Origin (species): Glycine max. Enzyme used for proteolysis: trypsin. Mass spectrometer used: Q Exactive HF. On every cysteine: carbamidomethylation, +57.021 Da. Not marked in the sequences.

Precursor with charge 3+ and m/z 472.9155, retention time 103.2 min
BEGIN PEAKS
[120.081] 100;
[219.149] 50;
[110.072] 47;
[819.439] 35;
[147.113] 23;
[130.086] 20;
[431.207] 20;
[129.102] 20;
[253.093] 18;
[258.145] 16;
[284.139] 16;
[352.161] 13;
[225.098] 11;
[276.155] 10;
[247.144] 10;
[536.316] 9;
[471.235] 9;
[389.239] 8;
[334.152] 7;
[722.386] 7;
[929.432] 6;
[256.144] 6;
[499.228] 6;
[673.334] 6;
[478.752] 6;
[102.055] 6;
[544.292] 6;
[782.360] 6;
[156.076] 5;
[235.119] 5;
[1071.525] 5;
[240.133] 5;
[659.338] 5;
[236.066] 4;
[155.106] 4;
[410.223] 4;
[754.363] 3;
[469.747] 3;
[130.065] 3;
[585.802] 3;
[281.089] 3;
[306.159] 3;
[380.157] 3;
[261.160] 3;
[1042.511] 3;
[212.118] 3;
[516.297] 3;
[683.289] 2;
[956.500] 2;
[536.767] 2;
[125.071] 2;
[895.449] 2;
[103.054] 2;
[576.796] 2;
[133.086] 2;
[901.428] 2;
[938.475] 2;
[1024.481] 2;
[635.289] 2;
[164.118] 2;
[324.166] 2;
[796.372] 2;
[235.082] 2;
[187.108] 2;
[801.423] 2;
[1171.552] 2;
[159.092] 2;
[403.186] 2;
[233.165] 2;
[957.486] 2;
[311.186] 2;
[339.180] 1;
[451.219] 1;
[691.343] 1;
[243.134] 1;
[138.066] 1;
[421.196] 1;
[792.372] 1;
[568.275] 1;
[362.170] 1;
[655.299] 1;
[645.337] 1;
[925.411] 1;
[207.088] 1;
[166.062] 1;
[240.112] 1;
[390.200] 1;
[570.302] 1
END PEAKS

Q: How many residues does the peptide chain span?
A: 11 amino acid residues.

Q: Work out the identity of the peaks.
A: {"147.113": "y1 +K", "276.155": "y2 +E", "389.239": "y3 +L", "722.386": "y5 +WF", "819.439": "y6 +P", "410.223": "y6++", "956.500": "y7 +H", "478.752": "y7++", "1071.525": "y8 +D", "585.802": "y9++ +V", "659.338": "y10++ +F", "247.144": "b2 +VF", "129.102": "y1-H2O", "130.086": "y1-NH3", "258.145": "y2-H2O", "801.423": "y6-H2O", "469.747": "y7-H2O++", "576.796": "y9-H2O++", "219.149": "a2", "225.098": "int DH-CO", "233.165": "int FL-CO", "235.119": "int HP", "243.134": "int LE", "253.093": "int DH", "256.144": "int PW-CO", "261.160": "int FL", "284.139": "int PW", "306.159": "int WF-CO", "334.152": "int WF", "352.161": "int VDH", "362.170": "int FVD", "390.200": "int FLE", "421.196": "int HPW", "431.207": "int PWF", "499.228": "int FVDH", "544.292": "int PWFL", "673.334": "int PWFLE", "102.055": "imm(E)", "110.072": "imm(H)", "120.081": "imm(F)", "159.092": "imm(W)"}

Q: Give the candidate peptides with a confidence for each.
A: {"VFVDHPWFLEK": 0.99}

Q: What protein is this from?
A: Granule-bound starch synthase 1, chloroplastic/amyloplastic (LOC100817424, I1MKC8), residues 169 to 179 (other genes whose proteins hold it: 1).

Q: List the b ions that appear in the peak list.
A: b2.

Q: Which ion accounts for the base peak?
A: m/z 120.081: imm(F), the immonium ion of phenylalanine.

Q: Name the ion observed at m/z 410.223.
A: Identity of m/z 410.223: y6++ - the last 6 residues (PWFLEK), charge 2+.